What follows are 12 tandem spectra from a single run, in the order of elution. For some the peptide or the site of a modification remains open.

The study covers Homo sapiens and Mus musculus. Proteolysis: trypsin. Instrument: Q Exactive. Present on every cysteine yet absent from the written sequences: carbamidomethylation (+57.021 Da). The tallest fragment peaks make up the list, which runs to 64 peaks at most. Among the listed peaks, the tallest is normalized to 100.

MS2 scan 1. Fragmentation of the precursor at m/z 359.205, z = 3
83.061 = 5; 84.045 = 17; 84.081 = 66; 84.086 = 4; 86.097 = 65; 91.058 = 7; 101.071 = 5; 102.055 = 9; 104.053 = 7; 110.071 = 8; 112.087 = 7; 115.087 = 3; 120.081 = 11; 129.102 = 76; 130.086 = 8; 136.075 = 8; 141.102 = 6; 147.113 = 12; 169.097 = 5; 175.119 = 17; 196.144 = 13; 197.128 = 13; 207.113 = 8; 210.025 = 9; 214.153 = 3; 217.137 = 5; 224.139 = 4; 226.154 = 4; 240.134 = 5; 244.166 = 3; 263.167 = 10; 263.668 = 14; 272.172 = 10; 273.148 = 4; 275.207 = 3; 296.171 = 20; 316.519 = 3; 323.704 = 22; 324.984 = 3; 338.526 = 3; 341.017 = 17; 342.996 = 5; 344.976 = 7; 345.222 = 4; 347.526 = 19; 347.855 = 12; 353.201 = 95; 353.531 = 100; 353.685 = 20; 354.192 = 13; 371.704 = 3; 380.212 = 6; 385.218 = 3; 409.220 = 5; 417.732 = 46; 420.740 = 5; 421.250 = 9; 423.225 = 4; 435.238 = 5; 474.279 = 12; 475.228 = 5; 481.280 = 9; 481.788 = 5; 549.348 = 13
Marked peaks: 84.045 -> imm. Q-NH3, 84.081 -> imm. K-NH3, 86.097 -> imm. L/I, 101.071 -> a1, 112.087 -> imm. R-NH3, 136.075 -> imm. Y, 175.119 -> y1, 214.153 -> a2, 224.139 -> b2-H2O, 272.172 -> y2, 296.171 -> y4²⁺, 316.519 -> y7³⁺, 353.201 -> precursor-H2O³⁺, 353.531 -> precursor-NH3³⁺, 353.685 -> y5²⁺, 409.220 -> y6-NH3²⁺, 417.732 -> y6²⁺, 435.238 -> y3, 474.279 -> y7²⁺
Match: QLKDRYPR [0.99]

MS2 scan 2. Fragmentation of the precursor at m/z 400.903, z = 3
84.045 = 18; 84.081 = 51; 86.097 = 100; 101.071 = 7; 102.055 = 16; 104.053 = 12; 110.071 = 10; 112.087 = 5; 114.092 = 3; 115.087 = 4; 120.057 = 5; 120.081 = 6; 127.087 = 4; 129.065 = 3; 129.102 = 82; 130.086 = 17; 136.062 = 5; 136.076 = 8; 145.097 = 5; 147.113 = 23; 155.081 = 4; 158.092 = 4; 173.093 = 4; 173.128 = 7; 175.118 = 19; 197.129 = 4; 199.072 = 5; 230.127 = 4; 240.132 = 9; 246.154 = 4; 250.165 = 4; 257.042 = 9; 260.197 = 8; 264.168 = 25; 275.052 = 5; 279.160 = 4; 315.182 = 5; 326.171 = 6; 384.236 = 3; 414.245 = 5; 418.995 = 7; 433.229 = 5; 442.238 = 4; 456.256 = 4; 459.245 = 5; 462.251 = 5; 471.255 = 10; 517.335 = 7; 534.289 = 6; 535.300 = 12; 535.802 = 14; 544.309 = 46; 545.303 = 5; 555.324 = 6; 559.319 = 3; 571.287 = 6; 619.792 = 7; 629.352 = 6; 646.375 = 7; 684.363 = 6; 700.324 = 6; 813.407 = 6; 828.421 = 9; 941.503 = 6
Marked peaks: 84.045 -> imm. E-H2O, 84.081 -> imm. K-NH3, 86.097 -> imm. L/I, 102.055 -> imm. E, 112.087 -> imm. R-NH3, 129.102 -> y1-H2O, 130.086 -> y1-NH3, 147.113 -> y1, 250.165 -> y4-H2O²⁺, 260.197 -> y2, 315.182 -> y5-NH3²⁺, 442.238 -> internal-GREV, 456.256 -> b4, 462.251 -> b8-H2O²⁺, 471.255 -> b8²⁺, 517.335 -> y4, 535.300 -> y9-H2O²⁺, 535.802 -> y9-H2O²⁺ M+1, 544.309 -> y9²⁺, 555.324 -> b5, 629.352 -> y5-NH3, 646.375 -> y5, 684.363 -> b6, 813.407 -> b7, 941.503 -> b8
Match: LGREVEEKIK [0.99]

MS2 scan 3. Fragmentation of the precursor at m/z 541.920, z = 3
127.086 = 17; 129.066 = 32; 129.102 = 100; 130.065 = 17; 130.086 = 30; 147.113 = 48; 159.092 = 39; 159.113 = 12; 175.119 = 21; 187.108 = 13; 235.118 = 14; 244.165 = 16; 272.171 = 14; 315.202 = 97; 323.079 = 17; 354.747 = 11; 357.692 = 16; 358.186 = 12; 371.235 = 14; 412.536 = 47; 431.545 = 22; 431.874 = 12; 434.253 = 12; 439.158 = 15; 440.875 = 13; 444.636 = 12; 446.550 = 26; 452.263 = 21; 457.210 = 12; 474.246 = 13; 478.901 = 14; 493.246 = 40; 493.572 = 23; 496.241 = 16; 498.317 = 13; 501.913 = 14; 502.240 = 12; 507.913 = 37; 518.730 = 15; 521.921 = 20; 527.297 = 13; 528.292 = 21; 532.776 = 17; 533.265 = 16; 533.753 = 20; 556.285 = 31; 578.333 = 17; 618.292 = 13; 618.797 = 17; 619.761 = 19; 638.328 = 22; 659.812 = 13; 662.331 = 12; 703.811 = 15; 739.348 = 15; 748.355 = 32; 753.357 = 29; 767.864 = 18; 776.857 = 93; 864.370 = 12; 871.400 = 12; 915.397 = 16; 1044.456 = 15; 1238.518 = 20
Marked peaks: 129.066 -> b2, 129.102 -> y1-H2O, 130.086 -> y1-NH3, 147.113 -> y1, 159.092 -> imm. W, 315.202 -> y3, 434.253 -> y4-H2O, 439.158 -> internal-DGEH, 452.263 -> y4, 457.210 -> b5, 528.292 -> a6, 556.285 -> b6, 638.328 -> y6, 662.331 -> y11²⁺, 703.811 -> b13²⁺, 739.348 -> y13-H2O²⁺, 748.355 -> y13²⁺, 753.357 -> y7, 767.864 -> y14-H2O²⁺, 776.857 -> y14²⁺, 864.370 -> y8-H2O, 871.400 -> b8
Match: AGGDRVWEDGEHPAK [0.99]

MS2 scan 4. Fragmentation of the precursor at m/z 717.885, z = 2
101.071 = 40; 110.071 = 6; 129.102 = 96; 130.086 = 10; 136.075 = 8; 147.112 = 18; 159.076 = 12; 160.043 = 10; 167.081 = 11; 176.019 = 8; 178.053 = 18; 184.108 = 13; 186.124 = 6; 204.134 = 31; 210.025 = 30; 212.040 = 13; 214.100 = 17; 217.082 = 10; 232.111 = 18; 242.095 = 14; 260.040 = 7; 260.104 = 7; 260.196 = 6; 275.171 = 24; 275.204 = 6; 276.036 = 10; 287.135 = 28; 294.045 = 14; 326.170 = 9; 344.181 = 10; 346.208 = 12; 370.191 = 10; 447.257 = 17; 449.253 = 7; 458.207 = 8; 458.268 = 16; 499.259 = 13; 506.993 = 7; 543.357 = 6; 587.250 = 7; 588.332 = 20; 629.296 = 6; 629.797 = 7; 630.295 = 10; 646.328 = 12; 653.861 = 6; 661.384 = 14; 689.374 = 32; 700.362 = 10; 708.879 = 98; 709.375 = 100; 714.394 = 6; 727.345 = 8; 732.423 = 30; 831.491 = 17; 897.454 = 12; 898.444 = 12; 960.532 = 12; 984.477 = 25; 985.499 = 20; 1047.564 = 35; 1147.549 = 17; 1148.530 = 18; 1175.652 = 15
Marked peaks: 101.071 -> a1, 129.102 -> y1-H2O, 130.086 -> y1-NH3, 147.112 -> y1, 186.124 -> y2-H2O, 204.134 -> y2, 217.082 -> internal-SE, 232.111 -> a2, 242.095 -> b2-H2O, 260.104 -> b2, 275.171 -> y3, 346.208 -> y4, 370.191 -> b3-H2O, 447.257 -> y5, 458.207 -> b4-NH3, 587.250 -> b5-NH3, 588.332 -> y12²⁺, 653.861 -> y13²⁺, 661.384 -> y7, 708.879 -> precursor-H2O²⁺, 709.375 -> precursor-NH3²⁺, 732.423 -> y8, 831.491 -> y9, 960.532 -> y10, 1047.564 -> y11, 1175.652 -> y12
Match: QMKSEVATLTAAGK [0.99]

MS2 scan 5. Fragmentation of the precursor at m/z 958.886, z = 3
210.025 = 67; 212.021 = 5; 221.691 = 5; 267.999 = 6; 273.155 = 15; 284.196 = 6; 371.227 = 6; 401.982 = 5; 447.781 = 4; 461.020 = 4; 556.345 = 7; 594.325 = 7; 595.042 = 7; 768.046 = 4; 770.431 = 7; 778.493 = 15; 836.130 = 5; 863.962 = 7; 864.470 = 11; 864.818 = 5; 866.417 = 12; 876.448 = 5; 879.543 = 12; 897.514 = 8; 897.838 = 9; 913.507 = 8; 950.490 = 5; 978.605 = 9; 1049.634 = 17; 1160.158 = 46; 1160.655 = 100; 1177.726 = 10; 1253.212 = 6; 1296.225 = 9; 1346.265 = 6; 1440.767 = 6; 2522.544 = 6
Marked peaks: 273.155 -> internal-SGK, 284.196 -> b3, 371.227 -> b4, 556.345 -> b6, 778.493 -> y7, 879.543 -> y8, 897.514 -> y27³⁺, 913.507 -> b19²⁺, 978.605 -> y9, 1049.634 -> y10, 1160.158 -> y23²⁺, 1160.655 -> y23²⁺ M+1, 1177.726 -> y11, 1296.225 -> y26²⁺, 1440.767 -> b16
Match: ALVSGKPAESSAVAATEKKAVTPAPPIKR [0.90]

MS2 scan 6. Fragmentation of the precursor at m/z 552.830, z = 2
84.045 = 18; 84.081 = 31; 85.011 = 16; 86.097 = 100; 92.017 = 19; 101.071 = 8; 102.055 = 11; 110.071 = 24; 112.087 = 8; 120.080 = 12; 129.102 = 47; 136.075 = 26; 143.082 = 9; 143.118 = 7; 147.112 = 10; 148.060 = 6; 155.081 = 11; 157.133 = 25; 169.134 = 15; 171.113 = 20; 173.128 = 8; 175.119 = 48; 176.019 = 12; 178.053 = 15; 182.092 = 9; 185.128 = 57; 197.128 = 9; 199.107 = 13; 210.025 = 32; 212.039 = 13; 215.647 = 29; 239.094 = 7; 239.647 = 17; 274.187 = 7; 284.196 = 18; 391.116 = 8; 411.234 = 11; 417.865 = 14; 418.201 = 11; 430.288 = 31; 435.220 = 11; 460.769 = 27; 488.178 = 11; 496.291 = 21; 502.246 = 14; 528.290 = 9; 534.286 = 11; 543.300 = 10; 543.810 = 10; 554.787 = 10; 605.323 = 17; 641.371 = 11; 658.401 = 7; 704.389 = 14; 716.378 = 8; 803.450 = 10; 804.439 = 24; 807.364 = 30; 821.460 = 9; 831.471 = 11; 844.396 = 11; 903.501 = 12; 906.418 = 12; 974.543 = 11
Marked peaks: 86.097 -> imm. L/I, 112.087 -> imm. R-NH3, 136.075 -> imm. Y, 143.118 -> internal-AV-CO, 157.133 -> a2, 171.113 -> internal-AV, 175.119 -> y1, 185.128 -> b2, 274.187 -> y2, 284.196 -> b3, 411.234 -> y6²⁺, 430.288 -> y3, 460.769 -> y7²⁺, 496.291 -> y8²⁺, 528.290 -> y4-NH3, 641.371 -> y5-NH3, 658.401 -> y5, 803.450 -> y6-H2O, 804.439 -> y6-NH3, 821.460 -> y6, 831.471 -> b7, 903.501 -> y7-NH3, 974.543 -> y8-NH3
Match: LAVYIDRVR [0.99]

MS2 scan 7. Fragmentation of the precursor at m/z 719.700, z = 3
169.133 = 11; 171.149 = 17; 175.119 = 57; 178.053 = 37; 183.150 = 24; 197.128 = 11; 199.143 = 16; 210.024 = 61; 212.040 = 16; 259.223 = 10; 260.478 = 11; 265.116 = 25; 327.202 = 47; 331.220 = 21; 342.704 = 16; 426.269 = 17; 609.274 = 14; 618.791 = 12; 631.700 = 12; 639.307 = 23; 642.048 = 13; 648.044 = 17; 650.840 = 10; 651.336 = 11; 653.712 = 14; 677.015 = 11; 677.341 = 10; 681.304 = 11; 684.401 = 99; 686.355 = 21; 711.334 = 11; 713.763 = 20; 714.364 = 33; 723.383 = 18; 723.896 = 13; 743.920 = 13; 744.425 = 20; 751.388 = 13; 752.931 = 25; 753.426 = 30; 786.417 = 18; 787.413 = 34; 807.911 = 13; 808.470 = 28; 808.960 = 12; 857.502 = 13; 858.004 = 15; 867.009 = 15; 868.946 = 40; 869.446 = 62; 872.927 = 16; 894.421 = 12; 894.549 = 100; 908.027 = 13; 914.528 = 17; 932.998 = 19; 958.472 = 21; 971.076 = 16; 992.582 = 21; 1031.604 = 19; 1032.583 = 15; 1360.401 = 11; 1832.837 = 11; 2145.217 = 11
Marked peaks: 175.119 -> y1, 265.116 -> a2, 342.704 -> y6²⁺, 684.401 -> y6, 723.383 -> y12²⁺, 787.413 -> y14²⁺, 868.946 -> y15²⁺, 869.446 -> y15²⁺ M+1, 932.998 -> y16²⁺, 1031.604 -> y9
Match: EYKYGAHNYHPLPVALER [0.90]

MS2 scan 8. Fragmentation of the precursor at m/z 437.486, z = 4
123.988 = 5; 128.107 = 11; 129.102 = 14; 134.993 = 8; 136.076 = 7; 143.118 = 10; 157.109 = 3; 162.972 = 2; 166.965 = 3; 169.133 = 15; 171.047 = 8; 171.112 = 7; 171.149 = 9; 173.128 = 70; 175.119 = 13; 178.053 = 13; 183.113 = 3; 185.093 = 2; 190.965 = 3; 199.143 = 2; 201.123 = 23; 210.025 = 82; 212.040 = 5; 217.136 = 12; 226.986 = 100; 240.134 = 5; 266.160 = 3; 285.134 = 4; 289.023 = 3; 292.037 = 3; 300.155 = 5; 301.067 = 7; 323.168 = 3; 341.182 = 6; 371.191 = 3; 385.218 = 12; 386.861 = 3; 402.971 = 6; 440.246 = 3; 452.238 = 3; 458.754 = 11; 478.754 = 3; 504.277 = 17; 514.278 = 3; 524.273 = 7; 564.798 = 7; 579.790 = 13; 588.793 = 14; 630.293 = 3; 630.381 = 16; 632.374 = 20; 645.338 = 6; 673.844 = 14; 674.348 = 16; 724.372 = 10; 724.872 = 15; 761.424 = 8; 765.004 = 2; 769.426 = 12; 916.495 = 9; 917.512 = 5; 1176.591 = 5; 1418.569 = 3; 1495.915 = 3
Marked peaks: 157.109 -> y1-H2O, 173.128 -> a2, 175.119 -> y1, 183.113 -> b2-H2O, 201.123 -> b2, 300.155 -> internal-GIE, 385.218 -> y6²⁺, 440.246 -> b5-H2O, 458.754 -> y7²⁺, 504.277 -> y4, 524.273 -> y8²⁺, 579.790 -> y9-H2O²⁺, 588.793 -> y9²⁺, 632.374 -> y5, 645.338 -> y10²⁺, 673.844 -> y11²⁺, 674.348 -> y11²⁺ M+1, 724.372 -> y12²⁺, 724.872 -> y12²⁺ M+1, 769.426 -> y6, 916.495 -> y7, 1176.591 -> y9
Match: TVVTGIEMFHKSLER [0.99]

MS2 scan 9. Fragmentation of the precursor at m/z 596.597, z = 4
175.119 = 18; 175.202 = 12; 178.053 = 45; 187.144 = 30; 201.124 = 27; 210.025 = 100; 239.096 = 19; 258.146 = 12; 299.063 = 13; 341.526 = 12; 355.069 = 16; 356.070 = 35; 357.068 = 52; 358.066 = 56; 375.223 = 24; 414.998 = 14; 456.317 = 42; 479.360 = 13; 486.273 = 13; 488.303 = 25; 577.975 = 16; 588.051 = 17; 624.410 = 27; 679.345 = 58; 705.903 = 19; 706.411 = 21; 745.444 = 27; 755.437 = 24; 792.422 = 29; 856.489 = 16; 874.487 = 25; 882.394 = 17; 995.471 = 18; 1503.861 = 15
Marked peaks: 187.144 -> a2, 258.146 -> y2-H2O, 375.223 -> y3, 456.317 -> b4, 488.303 -> y4, 624.410 -> b6, 705.903 -> b14²⁺, 706.411 -> b14²⁺ M+1, 745.444 -> y7, 755.437 -> b7, 856.489 -> b8, 874.487 -> y8
Match: TLKIPAMTIAKNAGVEGSLIVEK [0.90]

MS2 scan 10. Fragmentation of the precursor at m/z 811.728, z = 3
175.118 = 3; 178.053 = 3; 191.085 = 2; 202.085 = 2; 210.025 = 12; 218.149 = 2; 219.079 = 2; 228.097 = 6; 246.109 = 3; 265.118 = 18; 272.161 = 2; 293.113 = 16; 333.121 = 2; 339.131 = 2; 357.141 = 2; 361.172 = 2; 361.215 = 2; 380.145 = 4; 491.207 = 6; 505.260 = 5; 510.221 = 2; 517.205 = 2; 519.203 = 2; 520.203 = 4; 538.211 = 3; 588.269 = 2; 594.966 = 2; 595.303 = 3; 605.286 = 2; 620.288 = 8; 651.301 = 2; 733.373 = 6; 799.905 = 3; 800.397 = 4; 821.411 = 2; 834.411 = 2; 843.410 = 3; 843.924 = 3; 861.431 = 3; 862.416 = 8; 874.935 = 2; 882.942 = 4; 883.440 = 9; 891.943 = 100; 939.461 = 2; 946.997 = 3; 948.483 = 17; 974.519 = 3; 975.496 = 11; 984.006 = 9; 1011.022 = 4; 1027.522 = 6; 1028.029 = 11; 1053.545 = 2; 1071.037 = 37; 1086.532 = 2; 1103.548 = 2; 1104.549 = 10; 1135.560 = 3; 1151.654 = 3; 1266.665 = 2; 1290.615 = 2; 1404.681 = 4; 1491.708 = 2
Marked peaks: 175.118 -> y1, 228.097 -> internal-SSA-H2O, 246.109 -> internal-SSA, 265.118 -> a2, 272.161 -> internal-SAL, 293.113 -> b2, 380.145 -> b3, 510.221 -> a5, 520.203 -> b5-H2O, 538.211 -> b5, 651.301 -> b6, 799.905 -> y14²⁺, 834.411 -> y15-H2O²⁺, 843.410 -> y15²⁺, 882.942 -> y16-H2O²⁺, 883.440 -> y16-NH3²⁺, 891.943 -> y16²⁺, 948.483 -> y17²⁺, 975.496 -> y18-NH3²⁺, 984.006 -> y18²⁺, 1027.522 -> y19²⁺, 1028.029 -> y19²⁺ M+1, 1071.037 -> y20²⁺, 1135.560 -> y21²⁺
Match: YESSALPSGQLTSLSEYASRMR [0.90]

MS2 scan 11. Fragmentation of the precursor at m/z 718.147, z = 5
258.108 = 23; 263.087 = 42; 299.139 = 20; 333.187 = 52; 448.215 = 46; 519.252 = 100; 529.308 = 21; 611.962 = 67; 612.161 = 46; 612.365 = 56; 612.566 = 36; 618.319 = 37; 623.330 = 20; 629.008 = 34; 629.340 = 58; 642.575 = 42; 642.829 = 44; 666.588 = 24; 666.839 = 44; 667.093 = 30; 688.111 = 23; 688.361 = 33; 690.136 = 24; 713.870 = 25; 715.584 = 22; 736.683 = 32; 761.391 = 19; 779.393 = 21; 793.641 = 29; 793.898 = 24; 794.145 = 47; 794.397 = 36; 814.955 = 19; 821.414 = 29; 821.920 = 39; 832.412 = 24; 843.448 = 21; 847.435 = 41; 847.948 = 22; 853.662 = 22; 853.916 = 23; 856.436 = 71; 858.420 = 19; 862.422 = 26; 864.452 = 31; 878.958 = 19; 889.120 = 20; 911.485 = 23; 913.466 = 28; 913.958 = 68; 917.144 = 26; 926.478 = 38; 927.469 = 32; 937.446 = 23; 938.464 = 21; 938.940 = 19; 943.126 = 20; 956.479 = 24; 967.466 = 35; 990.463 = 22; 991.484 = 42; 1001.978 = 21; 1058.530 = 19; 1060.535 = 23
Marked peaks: 333.187 -> y3, 448.215 -> y4, 519.252 -> y5, 618.319 -> y6, 913.958 -> b17²⁺, 937.446 -> y18²⁺, 990.463 -> b28³⁺
Match: SAEQPEQKAATEVSKELSESQVHMMAAAVADGTR [0.60]

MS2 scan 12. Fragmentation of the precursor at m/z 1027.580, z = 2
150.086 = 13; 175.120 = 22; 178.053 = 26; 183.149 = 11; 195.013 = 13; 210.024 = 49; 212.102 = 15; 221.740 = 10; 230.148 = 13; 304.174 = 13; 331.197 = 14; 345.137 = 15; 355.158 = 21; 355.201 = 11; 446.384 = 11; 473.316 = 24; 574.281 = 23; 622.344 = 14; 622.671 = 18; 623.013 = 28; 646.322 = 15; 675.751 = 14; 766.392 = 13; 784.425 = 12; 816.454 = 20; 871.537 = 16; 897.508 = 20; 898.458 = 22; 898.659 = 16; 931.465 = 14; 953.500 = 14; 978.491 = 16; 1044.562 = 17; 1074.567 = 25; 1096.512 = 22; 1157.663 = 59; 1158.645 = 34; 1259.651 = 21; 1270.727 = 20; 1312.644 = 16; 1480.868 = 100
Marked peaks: 175.120 -> y1, 230.148 -> b2, 331.197 -> b3, 345.137 -> internal-TEN, 473.316 -> y4, 574.281 -> b5, 784.425 -> b7, 816.454 -> y7, 897.508 -> b8, 1044.562 -> y9, 1157.663 -> y10, 1270.727 -> y11, 1480.868 -> y13
Match: TKTENPLILIDEVDKIGR [0.99]